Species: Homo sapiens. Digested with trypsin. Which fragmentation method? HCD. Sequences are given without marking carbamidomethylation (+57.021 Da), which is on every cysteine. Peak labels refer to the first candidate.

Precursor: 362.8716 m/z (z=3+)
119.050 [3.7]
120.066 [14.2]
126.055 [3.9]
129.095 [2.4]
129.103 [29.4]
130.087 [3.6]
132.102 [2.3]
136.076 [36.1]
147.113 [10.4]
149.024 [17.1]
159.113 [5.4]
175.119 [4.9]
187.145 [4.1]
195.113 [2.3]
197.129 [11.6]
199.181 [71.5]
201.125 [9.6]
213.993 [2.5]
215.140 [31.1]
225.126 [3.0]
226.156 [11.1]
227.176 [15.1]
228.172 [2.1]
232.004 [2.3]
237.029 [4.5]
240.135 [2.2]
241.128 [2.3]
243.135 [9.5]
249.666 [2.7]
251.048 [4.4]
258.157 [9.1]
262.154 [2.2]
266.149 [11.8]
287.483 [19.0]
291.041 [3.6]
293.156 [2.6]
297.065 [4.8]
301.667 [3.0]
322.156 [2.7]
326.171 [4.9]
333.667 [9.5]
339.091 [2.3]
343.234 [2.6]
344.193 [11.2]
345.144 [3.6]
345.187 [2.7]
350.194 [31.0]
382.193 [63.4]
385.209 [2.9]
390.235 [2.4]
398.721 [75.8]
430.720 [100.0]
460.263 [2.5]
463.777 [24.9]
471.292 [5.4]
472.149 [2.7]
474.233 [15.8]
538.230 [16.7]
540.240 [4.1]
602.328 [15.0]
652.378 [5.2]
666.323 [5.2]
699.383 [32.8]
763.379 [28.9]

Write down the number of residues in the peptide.
Residues: 9.

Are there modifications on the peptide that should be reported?
Yes, it carries oxidation on M8.

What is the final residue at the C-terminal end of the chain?
The residue is arginine (R).

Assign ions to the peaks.
* 175.12 = y1
* 322.16 = y2
* 538.23 = y4
* 666.32 = y5
* 333.67 = y5²⁺
* 763.38 = y6
* 382.19 = y6²⁺
* 430.72 = y7²⁺
* 287.48 = y7³⁺
* 227.18 = b2
* 258.16 = y2-CH4SO
* 474.23 = y4-CH4SO
* 602.33 = y5-CH4SO
* 301.67 = y5-CH4SO²⁺
* 699.38 = y6-CH4SO
* 350.19 = y6-CH4SO²⁺
* 398.72 = y7-CH4SO²⁺
* 199.18 = a2

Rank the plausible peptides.
IIPPKSEM[Oxidation]R
Probability: 99%
Alternatives: n/a